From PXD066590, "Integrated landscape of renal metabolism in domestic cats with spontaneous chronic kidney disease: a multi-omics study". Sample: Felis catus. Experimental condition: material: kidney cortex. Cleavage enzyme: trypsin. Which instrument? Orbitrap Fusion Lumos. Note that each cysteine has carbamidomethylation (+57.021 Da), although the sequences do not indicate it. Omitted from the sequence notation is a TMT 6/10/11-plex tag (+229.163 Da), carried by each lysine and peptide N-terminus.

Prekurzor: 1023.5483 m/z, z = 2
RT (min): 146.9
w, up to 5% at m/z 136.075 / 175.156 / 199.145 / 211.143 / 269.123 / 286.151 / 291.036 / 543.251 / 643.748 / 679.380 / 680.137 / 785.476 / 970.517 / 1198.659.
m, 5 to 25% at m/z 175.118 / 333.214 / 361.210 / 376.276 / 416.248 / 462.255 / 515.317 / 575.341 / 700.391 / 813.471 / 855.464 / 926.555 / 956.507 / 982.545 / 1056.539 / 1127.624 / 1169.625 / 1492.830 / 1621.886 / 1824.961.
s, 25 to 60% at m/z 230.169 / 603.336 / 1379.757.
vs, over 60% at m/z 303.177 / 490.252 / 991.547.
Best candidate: MELPIISNAM(ox)LIGDQR - confident, 99%
Molecular formula: C85[13C]4H153N22[15N]O27S2
Theoretical neutral mass: 2045.0852 Da
Error: -1.6 ppm
Backbone bonds with an ion: 10 of 15
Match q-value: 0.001
Species: Felis catus
Precursor neutral mass: 2045.082 Da
Fragment matches: 175.118 (y1), 211.143 (int(LP)), 230.169 (cleaved tag), 286.151 (y2-NH3), 303.177 (y2), 333.214 (a1), 361.210 (b1), 462.255 (a2), 490.252 (b2), 575.341 (a3), 603.336 (b3), 700.391 (b4), 785.476 (a5), 813.471 (b5), 855.464 (y8-CH4SO), 926.555 (b6), 991.547 (p-CH4SO 2+), 1056.539 (y10-CH4SO), 1127.624 (b8), 1169.625 (y11-CH4SO), 1198.659 (b9), 1379.757 (y13-CH4SO), 1621.886 (y15-CH4SO)